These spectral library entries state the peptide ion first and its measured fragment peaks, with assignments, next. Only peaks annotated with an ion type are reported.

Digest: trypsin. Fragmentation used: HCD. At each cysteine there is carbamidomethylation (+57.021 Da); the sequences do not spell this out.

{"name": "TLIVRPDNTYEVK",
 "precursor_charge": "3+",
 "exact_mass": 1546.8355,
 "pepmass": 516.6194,
 "x": [129.102,130.086,136.076,147.113,187.144,199.180,215.139,227.175,246.181,369.260,610.817,667.358,723.900,965.457],
 "int": [16,12,16,22,100,11,20,5,20,4,16,44,4,4],
 "ion": ["y1-H2O","y1-NH3","Imm-Y","y1","a2","LI-CO internal","b2","LI internal","y2","IVR internal","y10++","y11++","y12++","y8"]}
ID confidence: 99%